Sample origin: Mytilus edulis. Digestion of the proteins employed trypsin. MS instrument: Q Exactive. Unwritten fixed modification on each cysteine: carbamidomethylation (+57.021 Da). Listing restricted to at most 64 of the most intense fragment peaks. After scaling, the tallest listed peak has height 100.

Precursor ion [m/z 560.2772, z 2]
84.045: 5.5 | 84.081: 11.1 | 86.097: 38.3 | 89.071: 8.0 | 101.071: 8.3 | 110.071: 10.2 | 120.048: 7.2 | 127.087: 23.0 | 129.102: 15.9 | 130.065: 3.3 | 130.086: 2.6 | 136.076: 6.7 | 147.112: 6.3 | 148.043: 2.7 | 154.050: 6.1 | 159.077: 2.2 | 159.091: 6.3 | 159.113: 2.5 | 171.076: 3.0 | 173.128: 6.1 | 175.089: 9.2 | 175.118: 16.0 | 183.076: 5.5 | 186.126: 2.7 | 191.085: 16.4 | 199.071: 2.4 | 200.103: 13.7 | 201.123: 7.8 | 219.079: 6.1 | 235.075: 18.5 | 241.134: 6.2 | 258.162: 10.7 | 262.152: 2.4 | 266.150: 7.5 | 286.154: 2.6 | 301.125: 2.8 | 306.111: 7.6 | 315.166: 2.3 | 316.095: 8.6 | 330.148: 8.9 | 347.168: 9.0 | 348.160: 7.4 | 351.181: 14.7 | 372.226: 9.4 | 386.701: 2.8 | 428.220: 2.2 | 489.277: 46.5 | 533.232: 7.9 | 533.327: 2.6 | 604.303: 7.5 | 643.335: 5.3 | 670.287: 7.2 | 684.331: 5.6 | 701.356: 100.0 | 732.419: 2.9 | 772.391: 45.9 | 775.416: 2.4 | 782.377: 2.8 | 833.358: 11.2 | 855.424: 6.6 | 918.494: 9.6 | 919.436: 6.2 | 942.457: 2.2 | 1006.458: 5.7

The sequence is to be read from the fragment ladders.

Since the precursor at m/z 560.2772 has charge 2+, its neutral mass is 1118.540 Da.

y series (read from the C-terminus; start 19.018, water plus a proton):
y1 175.118: +156.100 = R
y2 262.152: +87.034 = S
y? 489.277: +227.125 = a gap that may be A + R, or L/I + N, or Q + V (this step gives no order)
y? 604.303: +115.026 = D
y? 701.356: +97.053 = P
y? 772.391: +71.035 = A
y? 919.436: +147.045 = M(+15.99)
y? 1006.458: +87.022 = S
From the final y ion to the full peptide (MH+): 113.09 = L/I

Reading the b ions from the N-terminus, with a proton (1.007) as the start:
b2 201.123: +200.116 = a gap that may be L/I + S, or T + V (this step gives no order)
b3 348.160: +147.037 = M(+15.99)

The steps fix LSM[Oxidation]APD[227.125]SR, where a mass stands for residues that they leave open. L stands for leucine or isoleucine, which have the same mass.

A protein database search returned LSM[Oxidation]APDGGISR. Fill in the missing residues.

GGI accounts for the 227.125 gap (calc. 227.127).
Peptide mass: 1118.539 Da (calculated).

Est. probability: 0.99
Labelled peaks: 175.12 = y1 +R; 262.15 = y2 +S; 489.28 = y5 +GGI; 604.30 = y6 +D; 701.36 = y7 +P; 351.18 = y7^2; 772.39 = y8 +A; 386.70 = y8^2; 919.44 = y9 +M[Oxidation]; 1006.46 = y10 +S; 201.12 = b2 +LS; 348.16 = b3 +M[Oxidation]; 684.33 = y7-NH3; 855.42 = y9-CH4SO; 942.46 = y10-CH4SO; 330.15 = b3-H2O; 670.29 = b7-H2O; 173.13 = a2; 191.09 = int. M[Oxidation]A-CO; 219.08 = int. M[Oxidation]A; 235.08 = int. SM[Oxidation]; 306.11 = int. SM[Oxidation]A; 315.17 = int. GGIS; 86.10 = immonium L/I